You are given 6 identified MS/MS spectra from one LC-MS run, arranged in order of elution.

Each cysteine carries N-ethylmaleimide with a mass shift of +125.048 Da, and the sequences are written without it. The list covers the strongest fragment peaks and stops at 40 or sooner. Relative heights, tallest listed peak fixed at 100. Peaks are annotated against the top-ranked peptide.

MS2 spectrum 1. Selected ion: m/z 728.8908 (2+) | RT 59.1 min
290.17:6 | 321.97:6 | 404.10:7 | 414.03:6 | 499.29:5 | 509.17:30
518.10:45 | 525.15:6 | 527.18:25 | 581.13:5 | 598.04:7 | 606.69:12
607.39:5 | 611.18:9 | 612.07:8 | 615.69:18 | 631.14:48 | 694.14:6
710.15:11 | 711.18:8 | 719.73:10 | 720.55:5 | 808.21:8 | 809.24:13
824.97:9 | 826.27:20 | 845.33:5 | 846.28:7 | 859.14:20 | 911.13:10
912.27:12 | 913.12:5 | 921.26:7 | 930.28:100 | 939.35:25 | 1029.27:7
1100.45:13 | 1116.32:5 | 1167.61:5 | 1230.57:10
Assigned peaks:
  290.17 y2
  404.10 y3
  518.10 y4
  631.14 y5
  859.14 y7
  930.28 y8
  1029.27 y9
  1116.32 y10
  1230.57 y11
  615.69 y11²⁺
  527.18 b5
  826.27 b8
  939.35 b9
  1167.61 b11
  912.27 y8-H2O
  606.69 y11-H2O²⁺
  509.17 b5-H2O
  581.13 b6-NH3
  710.15 b7-NH3
  808.21 b8-H2O
  809.24 b8-NH3
  921.26 b9-H2O
  499.29 a5
  719.73 p-H2O²⁺
  913.12 y8-H2O isotope
Leading candidate: LINSVAEVINNDR
Conf.: near certain, 99%
Also possible: n/a
PTMs: none | Formula: C61H105N19O22 | Calculated monoisotopic mass: 1455.7682 Da | Explained intensity: 81% | Cleavages seen: 9 of 12 | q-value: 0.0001 | Precursor neutral mass: 1455.767 Da

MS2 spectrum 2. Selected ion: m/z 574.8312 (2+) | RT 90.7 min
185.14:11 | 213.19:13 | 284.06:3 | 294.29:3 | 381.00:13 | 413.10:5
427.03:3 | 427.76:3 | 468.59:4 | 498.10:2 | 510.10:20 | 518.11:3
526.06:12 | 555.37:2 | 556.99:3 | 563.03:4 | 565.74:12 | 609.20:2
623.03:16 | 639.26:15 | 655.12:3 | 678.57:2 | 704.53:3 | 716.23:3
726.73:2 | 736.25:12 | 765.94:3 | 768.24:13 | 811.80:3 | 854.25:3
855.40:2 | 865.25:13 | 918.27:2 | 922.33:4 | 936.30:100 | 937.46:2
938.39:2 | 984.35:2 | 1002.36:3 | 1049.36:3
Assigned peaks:
  381.00 y3
  510.10 y4
  623.03 y5
  736.25 y6
  865.25 y7
  936.30 y8
  468.59 y8²⁺
  1049.36 y9
  284.06 b3
  413.10 b4
  526.06 b5
  639.26 b6
  768.24 b7
  1002.36 b9
  918.27 y8-H2O
  984.35 b9-H2O
  185.14 a2
  498.10 a5
  565.74 p-H2O²⁺
  937.46 y8 isotope
Leading candidate: VIAELLESFK
Conf.: near certain, 99%
Also possible: n/a
PTMs: none | Formula: C54H89N11O16 | Calculated monoisotopic mass: 1147.6489 Da | Explained intensity: 80% | Cleavages seen: 8 of 9 | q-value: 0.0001 | Precursor neutral mass: 1147.648 Da

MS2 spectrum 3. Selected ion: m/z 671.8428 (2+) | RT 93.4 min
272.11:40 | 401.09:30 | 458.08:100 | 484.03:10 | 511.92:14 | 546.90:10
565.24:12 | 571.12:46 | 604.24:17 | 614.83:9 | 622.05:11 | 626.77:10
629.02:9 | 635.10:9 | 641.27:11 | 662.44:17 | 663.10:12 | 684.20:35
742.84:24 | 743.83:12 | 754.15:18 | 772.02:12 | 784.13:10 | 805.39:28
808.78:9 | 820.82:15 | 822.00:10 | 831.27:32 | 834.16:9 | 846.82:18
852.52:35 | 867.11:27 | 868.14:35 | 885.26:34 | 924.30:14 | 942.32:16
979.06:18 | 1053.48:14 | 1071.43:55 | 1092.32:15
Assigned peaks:
  272.11 y2
  401.09 y3
  458.08 y4
  571.12 y5
  684.20 y6
  831.27 y7
  1092.32 y9
  546.90 y9²⁺
  511.92 b4
  885.26 b7
  942.32 b8
  1071.43 b9
  754.15 b6-H2O
  924.30 b8-H2O
  484.03 a4
Leading candidate: SYNFFLLGEPR
Conf.: near certain, 99%
Also possible: n/a
PTMs: none | Formula: C64H91N15O17 | Calculated monoisotopic mass: 1341.6717 Da | Explained intensity: 54% | Cleavages seen: 7 of 10 | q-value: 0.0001 | Precursor neutral mass: 1341.671 Da

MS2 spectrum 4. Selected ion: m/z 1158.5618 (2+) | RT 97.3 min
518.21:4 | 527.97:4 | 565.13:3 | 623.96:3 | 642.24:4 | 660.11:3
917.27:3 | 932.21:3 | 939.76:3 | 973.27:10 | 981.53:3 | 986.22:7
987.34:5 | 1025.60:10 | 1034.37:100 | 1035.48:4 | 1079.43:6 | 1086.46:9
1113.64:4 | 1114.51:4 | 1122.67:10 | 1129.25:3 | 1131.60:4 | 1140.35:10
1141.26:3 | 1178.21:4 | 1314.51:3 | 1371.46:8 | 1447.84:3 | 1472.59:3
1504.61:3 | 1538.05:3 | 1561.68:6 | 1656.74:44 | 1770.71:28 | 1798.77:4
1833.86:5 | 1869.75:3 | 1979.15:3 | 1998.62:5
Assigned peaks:
  973.27 y8
  1086.46 y9
  1314.51 y11
  1371.46 y12
  1472.59 y13
  1656.74 y15
  1770.71 y16
  1034.37 y19²⁺
  660.11 b6
  1131.60 b11
  1798.77 b16
  1025.60 y19-H2O²⁺
  642.24 b6-H2O
  917.27 a9
Leading candidate: TFPTVNPSTGEVICQVAEGNK
Conf.: near certain, 99%
Also possible: n/a
PTMs: only the fixed ones | Formula: C100H158N26O35S | Calculated monoisotopic mass: 2315.1104 Da | Explained intensity: 67% | Cleavages seen: 10 of 20 | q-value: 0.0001 | Taxon: Mus musculus | Precursor neutral mass: 2315.109 Da

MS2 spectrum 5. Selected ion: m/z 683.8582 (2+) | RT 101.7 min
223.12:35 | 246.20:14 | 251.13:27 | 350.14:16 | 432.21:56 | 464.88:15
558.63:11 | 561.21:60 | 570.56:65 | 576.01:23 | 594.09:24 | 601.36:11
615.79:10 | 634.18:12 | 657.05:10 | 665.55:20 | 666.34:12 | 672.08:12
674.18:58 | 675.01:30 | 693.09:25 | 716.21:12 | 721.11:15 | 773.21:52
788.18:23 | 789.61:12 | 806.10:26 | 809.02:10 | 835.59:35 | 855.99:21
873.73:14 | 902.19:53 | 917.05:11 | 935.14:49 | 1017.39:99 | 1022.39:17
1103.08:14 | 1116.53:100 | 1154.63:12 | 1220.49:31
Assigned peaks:
  246.20 y2
  432.21 y4
  561.21 y5
  674.18 y6
  773.21 y7
  902.19 y8
  1017.39 y9
  1116.53 y10
  558.63 y10²⁺
  251.13 b2
  350.14 b3
  464.88 b4
  594.09 b5
  693.09 b6
  806.10 b7
  935.14 b8
  1022.39 b9
  1220.49 b11
  576.01 b5-H2O
  788.18 b7-H2O
  223.12 a2
Leading candidate: SYVDEVIESVVK
Conf.: near certain, 99%
Also possible: n/a
PTMs: none | Formula: C61H99N13O22 | Calculated monoisotopic mass: 1365.7028 Da | Explained intensity: 71% | Cleavages seen: 10 of 11 | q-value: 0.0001 | Precursor neutral mass: 1365.702 Da

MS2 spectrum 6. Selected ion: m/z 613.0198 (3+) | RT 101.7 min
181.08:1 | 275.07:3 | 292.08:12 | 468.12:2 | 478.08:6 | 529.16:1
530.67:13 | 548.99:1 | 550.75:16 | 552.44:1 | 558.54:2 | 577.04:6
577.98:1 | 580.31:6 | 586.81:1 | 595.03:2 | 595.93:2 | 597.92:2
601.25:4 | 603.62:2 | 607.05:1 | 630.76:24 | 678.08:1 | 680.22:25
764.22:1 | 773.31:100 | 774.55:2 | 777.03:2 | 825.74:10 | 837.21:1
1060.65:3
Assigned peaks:
  1060.65 y10
  530.67 y10²⁺
  580.31 y11²⁺
  630.76 y12²⁺
  680.22 y13²⁺
  773.31 y14²⁺
  292.08 b2
  478.08 b3
  577.04 b4
  777.03 b6
  275.07 b2-NH3
  577.98 b4 isotope
Leading candidate: YQWVTVPLAIHGVVVR
Conf.: very likely, 90%
Also possible: n/a
PTMs: none | Formula: C88H137N23O20 | Calculated monoisotopic mass: 1836.0410 Da | Explained intensity: 79% | Cleavages seen: 5 of 15 | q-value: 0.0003 | Precursor neutral mass: 1836.038 Da

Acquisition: Proteins were digested with trypsin. These are CID spectra acquired on Orbitrap Fusion Lumos. Low-resolution MS/MS; allow 0.5 m/z on fragment masses.